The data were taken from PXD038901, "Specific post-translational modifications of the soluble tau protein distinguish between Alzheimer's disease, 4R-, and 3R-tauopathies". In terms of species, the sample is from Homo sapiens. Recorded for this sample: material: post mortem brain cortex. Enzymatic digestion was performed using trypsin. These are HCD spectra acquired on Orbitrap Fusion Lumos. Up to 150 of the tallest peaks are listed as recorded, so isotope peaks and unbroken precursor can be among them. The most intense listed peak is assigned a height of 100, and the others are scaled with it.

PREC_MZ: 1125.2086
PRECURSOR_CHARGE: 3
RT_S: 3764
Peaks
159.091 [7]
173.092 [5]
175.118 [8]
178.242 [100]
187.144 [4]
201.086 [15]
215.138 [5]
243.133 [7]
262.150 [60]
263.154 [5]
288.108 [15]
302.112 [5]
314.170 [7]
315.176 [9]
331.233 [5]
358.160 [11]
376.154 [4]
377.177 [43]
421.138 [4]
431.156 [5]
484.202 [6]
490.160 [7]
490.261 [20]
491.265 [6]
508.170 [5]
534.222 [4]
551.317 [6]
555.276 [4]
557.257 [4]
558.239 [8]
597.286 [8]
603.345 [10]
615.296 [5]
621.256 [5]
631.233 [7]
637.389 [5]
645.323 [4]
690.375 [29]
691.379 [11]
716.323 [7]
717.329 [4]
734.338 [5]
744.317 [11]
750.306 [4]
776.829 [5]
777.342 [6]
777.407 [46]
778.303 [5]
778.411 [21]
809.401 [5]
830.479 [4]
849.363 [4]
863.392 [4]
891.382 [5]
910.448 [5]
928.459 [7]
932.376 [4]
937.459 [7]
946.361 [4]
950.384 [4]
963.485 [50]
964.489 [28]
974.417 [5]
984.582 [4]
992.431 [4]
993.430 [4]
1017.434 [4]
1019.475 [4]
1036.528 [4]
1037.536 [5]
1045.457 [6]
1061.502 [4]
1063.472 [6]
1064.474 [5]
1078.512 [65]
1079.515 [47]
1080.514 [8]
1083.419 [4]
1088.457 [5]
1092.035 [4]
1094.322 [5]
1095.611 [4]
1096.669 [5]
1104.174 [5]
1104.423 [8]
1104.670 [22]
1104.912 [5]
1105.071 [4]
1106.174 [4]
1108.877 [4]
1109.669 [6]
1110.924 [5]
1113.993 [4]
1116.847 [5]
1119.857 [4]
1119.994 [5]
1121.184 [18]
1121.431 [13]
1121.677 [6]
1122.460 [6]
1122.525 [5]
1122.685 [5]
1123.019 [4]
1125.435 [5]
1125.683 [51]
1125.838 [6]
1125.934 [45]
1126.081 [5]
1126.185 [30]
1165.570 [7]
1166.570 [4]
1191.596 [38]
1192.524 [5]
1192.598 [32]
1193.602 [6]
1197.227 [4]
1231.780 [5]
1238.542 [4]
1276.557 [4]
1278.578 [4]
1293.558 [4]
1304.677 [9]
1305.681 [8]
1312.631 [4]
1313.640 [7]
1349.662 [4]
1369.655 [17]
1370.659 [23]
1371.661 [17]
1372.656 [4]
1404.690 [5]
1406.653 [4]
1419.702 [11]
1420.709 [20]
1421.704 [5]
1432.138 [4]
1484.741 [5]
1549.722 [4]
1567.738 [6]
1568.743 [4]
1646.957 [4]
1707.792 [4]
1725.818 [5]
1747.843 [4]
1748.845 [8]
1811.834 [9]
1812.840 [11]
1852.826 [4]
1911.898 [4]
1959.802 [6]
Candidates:
* AEIEDWFTAETLGVSGTM(ox)DLLDWSSLIDSR, fairly high
Mods: oxidation on M18; Error: +9.8 ppm; Explained intensity: 49%; Cleavages seen: 22 of 29; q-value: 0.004; From protein: Proline dehydrogenase 1, mitochondrial (PRODH, O43272); Location: 295-324; Organism: Homo sapiens; Measured neutral mass: 3372.604 Da
Fragment assignments: 175.118: y1, 262.150: y2, 377.177: y3, 490.261: y4, 603.345: y5, 690.375: y6, 777.407: y7, 963.485: y8, 1078.512: y9, 1191.596: y10, 1304.677: y11, 1419.702: y12, 1811.834: y16, 201.086: b2, 314.170: b3, 558.239: b5, 744.317: b6, 891.382: b7, 992.431: b8, 1063.472: b9, 1293.558: b11, 1406.653: b12, 1549.722: y13-NH3, 1707.792: y15-NH3, 1747.843: y16-CH4SO, 974.417: b8-H2O, 1045.457: b9-H2O, 173.092: a2, 716.323: a6, 863.392: a7, 187.144: TL-CO internal, 215.138: TL internal, 243.133: EI internal, 302.112: DW internal, 358.160: IED internal, 376.154: M(ox)DL internal, 421.138: GTM(ox)D internal, 431.156: EDW internal, 159.091: imm W, 263.154: y2 isotope, 491.265: y4 isotope, 691.379: y6 isotope, 717.329: a6 isotope, 778.411: y7 isotope, 964.489: y8 isotope, 993.430: b8 isotope, 1064.474: b9 isotope, 1079.515: y9 isotope, 1080.514: y9 2nd isotope, 1192.598: y10 isotope, 1193.602: y10 2nd isotope, 1305.681: y11 isotope, 1748.845: y16-CH4SO isotope, 1812.840: y16 isotope